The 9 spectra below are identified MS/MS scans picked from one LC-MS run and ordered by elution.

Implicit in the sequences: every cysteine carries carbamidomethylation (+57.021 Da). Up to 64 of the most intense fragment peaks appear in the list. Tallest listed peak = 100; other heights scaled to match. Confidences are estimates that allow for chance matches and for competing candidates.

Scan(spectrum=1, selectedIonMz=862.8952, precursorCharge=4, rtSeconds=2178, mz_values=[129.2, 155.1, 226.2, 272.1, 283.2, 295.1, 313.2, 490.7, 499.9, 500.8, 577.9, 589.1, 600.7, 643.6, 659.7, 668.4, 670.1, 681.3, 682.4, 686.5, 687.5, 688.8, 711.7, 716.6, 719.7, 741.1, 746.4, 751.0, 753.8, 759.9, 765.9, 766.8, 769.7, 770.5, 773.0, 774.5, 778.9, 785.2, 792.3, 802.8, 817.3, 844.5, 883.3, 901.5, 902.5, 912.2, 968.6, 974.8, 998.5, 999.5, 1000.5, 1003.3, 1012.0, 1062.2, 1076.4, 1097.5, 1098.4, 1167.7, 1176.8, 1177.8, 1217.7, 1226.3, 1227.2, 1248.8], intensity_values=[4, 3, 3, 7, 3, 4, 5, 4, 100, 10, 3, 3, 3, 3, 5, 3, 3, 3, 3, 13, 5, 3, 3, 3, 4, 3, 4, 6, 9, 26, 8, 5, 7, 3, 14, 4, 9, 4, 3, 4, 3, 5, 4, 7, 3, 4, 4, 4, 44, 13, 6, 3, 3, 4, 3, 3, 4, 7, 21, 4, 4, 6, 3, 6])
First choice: AGTAGEMQKGDAMKAGEMGGGSGNTGVPGASPAAEGNK
Estimated probability: 0.90
Peak identities: {"283.2": "b4-H2O", "499.9": "y11^2", "577.9": "y13^2", "668.4": "y7-H2O", "686.5": "y7", "687.5": "y7 iso1", "746.4": "b8", "759.9": "b25-H2O^3", "765.9": "b25^3", "778.9": "b26-H2O^3", "844.5": "y9", "901.5": "y10", "968.6": "b21^2", "998.5": "y11", "999.5": "y11 iso1", "1012.0": "b22^2", "1176.8": "b26^2", "1226.3": "b27^2"}

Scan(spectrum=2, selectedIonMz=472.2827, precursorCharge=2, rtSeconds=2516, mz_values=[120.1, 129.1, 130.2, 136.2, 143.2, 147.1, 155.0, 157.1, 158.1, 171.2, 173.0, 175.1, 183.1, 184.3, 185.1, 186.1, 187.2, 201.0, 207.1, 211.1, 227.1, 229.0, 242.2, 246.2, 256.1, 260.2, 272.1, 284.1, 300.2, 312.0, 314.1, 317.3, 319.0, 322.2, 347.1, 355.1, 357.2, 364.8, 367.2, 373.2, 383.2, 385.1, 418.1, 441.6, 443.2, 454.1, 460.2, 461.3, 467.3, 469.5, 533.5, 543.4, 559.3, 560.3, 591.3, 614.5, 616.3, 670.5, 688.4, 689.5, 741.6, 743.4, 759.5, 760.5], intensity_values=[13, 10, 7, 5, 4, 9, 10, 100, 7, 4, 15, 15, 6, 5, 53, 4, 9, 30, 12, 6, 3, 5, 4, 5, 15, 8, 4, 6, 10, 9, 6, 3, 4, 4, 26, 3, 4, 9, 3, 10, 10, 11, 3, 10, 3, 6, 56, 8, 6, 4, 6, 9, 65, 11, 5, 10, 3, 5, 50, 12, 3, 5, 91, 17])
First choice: ALAEVITAR
Estimated probability: 0.99
Peak identities: {"157.1": "a2", "175.1": "y1", "185.1": "b2", "246.2": "y2", "256.1": "b3", "347.1": "y3", "357.2": "a4", "367.2": "b4-H2O", "385.1": "b4", "443.2": "y4-NH3", "460.2": "y4", "461.3": "y4 iso1", "559.3": "y5", "560.3": "y5 iso1", "688.4": "y6", "689.5": "y6 iso1", "759.5": "y7", "760.5": "y7 iso1"}

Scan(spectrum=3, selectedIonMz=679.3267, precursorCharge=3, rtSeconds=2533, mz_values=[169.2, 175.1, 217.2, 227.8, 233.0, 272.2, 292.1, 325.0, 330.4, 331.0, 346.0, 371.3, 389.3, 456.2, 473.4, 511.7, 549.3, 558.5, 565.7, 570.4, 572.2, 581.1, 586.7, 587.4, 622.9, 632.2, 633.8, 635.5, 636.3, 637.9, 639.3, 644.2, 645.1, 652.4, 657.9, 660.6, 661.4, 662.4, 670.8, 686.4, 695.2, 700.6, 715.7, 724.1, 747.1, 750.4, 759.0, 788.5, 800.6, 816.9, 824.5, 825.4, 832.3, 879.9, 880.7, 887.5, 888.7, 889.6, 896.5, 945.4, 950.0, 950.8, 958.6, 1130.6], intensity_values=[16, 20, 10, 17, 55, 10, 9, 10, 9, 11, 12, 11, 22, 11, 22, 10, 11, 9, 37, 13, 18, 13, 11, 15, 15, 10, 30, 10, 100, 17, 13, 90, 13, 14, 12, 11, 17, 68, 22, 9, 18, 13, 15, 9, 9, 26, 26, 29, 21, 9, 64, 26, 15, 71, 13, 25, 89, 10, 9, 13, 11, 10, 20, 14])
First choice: M(+15.99)IQMQTNLDVADNSGARR
Estimated probability: 0.98
Peak identities: {"175.1": "y1", "233.0": "a2", "331.0": "y2 or y6^2", "371.3": "b3-H2O", "389.3": "b3", "473.4": "y9^2", "644.2": "y12^2", "695.2": "y13^2", "759.0": "y14^2", "824.5": "y15^2", "888.7": "y16^2", "945.4": "y9 or y17^2"}

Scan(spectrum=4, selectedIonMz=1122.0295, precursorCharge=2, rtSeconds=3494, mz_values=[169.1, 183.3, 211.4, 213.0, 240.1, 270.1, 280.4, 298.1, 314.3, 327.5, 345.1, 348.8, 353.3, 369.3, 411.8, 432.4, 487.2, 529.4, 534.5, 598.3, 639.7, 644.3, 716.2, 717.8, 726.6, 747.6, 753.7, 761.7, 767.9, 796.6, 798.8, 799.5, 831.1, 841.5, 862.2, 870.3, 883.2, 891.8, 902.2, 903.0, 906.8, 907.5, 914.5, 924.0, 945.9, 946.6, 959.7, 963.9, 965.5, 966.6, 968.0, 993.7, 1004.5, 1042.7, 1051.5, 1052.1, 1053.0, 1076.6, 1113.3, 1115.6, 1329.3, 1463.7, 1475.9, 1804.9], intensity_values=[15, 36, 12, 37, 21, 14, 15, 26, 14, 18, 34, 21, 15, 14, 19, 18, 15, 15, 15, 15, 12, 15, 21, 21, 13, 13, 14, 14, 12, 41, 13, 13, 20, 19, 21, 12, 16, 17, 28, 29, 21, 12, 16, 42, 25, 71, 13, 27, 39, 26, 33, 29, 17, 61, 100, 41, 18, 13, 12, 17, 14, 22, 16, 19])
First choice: AAPLSPEDQQIQSMEDASPTK
Estimated probability: 0.90
Peak identities: {"240.1": "b3", "345.1": "y3", "353.3": "b4", "432.4": "y4", "945.9": "y17^2", "965.5": "y9", "966.6": "y9 iso1", "1051.5": "y19^2", "1113.3": "prec-H2O^2"}

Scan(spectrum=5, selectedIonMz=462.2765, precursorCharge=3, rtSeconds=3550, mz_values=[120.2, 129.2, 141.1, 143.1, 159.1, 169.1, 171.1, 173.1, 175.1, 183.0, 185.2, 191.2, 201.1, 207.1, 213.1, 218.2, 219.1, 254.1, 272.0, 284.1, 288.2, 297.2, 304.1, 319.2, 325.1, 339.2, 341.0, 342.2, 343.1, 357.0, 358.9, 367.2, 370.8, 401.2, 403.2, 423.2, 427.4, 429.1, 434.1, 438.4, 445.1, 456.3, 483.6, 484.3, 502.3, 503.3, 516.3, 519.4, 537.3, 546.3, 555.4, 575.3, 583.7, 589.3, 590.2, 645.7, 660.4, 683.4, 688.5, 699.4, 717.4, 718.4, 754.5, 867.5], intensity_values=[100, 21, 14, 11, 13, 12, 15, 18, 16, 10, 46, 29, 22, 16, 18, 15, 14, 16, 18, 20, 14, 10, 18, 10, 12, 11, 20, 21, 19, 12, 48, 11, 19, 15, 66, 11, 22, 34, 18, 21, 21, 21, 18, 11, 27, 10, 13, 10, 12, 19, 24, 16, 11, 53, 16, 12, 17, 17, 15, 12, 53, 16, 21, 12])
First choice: VLAVTALGASVGQAK
Estimated probability: 0.99
Peak identities: {"185.2": "a2", "201.1": "y2-NH3", "213.1": "b2", "218.2": "y2", "284.1": "b3", "358.9": "y8^2", "403.2": "y4", "502.3": "y5", "503.3": "y5 iso1", "537.3": "b6-H2O", "555.4": "b6", "589.3": "y6", "590.2": "y6 iso1", "660.4": "y7", "717.4": "y8", "718.4": "y8 iso1"}

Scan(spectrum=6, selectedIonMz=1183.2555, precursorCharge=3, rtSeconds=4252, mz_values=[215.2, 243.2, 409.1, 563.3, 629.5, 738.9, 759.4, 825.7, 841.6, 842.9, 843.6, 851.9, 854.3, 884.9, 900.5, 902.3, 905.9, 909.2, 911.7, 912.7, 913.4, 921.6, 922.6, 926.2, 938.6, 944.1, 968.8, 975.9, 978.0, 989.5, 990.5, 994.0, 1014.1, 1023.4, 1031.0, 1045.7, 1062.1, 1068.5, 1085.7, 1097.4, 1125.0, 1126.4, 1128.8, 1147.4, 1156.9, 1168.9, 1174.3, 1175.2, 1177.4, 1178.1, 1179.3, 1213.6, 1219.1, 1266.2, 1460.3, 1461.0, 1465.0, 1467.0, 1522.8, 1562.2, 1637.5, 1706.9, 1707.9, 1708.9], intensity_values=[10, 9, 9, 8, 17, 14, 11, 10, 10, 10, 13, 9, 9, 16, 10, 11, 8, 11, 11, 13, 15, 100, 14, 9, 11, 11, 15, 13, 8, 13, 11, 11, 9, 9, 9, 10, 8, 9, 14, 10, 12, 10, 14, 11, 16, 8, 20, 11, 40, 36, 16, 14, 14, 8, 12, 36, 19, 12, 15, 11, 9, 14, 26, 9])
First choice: EIALSDPKEEPVRVYDPSGPYTETDAAIDLEK
Estimated probability: 0.85
Lower-ranked matches: other (0.15)
Peak identities: {"215.2": "a2", "243.2": "b2", "629.5": "b6", "759.4": "y7", "854.3": "y16^2", "911.7": "y17^2", "912.7": "b16-H2O^2", "921.6": "b16^2", "1177.4": "prec-H2O^3", "1219.1": "y22^2", "1460.3": "y26^2", "1465.0": "b13", "1522.8": "y14 or b28^2", "1706.9": "y16"}

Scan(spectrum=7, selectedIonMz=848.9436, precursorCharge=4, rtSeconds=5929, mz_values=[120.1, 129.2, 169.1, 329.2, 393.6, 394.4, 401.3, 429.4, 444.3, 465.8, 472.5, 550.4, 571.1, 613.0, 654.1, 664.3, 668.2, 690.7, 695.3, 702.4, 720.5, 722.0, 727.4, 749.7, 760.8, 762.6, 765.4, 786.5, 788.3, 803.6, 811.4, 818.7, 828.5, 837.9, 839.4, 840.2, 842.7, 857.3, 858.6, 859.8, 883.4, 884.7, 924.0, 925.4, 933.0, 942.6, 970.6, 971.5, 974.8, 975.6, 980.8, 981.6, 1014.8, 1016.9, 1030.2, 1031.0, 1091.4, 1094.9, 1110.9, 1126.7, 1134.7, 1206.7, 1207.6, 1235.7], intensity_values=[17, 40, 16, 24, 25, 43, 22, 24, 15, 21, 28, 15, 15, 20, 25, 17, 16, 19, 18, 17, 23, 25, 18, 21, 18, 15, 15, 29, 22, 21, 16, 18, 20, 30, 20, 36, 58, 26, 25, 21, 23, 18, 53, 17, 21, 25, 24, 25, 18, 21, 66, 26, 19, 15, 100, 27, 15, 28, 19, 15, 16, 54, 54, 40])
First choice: DEVRDRAEGLALGADDYIVKPFVFDELLAR
Estimated probability: 0.90
Peak identities: {"120.1": "immonium F", "472.5": "y4", "668.2": "y11^2", "727.4": "b14^2", "811.4": "b22^3", "842.7": "b16^2", "924.0": "b17^2", "970.6": "y16^2", "971.5": "b8", "974.8": "b26^3", "980.8": "b18^2", "1030.2": "b19^2", "1091.4": "y19^2", "1126.7": "y20^2", "1206.7": "y10"}

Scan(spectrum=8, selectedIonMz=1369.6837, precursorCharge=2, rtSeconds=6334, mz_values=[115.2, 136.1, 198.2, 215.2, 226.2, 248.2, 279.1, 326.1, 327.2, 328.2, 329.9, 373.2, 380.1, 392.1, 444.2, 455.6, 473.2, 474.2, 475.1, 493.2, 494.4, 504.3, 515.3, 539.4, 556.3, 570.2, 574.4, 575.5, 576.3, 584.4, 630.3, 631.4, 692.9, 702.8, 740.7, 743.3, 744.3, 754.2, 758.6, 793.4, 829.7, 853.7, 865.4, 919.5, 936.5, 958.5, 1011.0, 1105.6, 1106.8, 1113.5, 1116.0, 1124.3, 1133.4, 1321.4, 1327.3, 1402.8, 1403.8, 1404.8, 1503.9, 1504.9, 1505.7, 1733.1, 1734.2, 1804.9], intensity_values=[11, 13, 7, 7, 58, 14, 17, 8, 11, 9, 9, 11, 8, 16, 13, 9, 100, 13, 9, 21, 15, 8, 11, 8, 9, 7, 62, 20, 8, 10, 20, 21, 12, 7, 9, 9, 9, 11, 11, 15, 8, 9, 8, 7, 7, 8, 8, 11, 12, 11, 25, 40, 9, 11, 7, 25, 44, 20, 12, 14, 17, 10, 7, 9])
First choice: YDLTPQFAADLTPEAFEAAITPQTK
Estimated probability: 0.99
Peak identities: {"248.2": "y2", "279.1": "b2", "392.1": "b3", "473.2": "y4", "474.2": "y4 iso1", "493.2": "b4", "556.3": "y5-H2O", "574.4": "y5", "575.5": "y5 iso1", "692.9": "y13-H2O^2", "758.6": "y7", "829.7": "y8", "865.4": "b7", "919.5": "b8-NH3", "936.5": "b8", "958.5": "y9", "1011.0": "y19^2", "1105.6": "y10", "1402.8": "y13", "1503.9": "y14"}

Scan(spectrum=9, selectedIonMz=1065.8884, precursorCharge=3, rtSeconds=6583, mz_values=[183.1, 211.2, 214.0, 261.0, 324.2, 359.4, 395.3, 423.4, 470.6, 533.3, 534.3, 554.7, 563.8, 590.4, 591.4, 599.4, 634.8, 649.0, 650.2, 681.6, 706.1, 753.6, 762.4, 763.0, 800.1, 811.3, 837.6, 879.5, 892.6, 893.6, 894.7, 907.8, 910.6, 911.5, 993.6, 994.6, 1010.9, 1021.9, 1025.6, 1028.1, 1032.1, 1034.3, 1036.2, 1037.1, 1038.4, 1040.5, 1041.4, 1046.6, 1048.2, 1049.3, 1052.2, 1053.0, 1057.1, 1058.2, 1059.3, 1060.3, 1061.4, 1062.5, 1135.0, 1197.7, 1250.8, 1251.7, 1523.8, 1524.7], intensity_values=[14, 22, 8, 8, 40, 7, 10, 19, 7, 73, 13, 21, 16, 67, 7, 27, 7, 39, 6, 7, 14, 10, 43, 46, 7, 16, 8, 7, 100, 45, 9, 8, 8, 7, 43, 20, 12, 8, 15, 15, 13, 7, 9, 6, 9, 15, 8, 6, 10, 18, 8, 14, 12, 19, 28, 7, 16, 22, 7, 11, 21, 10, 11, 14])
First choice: SPDGPNATAVDTAVNIPILVWATPYVPFGGR
Estimated probability: 0.90
Peak identities: {"533.3": "y5", "534.3": "y5 iso1", "599.4": "b13^2", "649.0": "b14^2", "706.1": "b15^2", "753.6": "b16-H2O^2", "762.4": "b16^2", "811.3": "b9 or b17^2", "892.6": "y8", "910.6": "b10", "993.6": "y9", "994.6": "y9 iso1", "1025.6": "b11", "1046.6": "y10-H2O", "1197.7": "b13", "1250.8": "y11", "1251.7": "y11 iso1", "1523.8": "b16"}

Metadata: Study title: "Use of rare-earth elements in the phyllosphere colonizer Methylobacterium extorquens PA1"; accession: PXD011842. This sample is of Methylorubrum extorquens PA1 origin. Experimental condition: strain: PA1; material: bacterial cells. The protein sample was treated with trypsin for digestion. Instrument: Orbitrap Fusion; fragmentation: HCD. The fragment scans are low resolution (about ±0.5 m/z).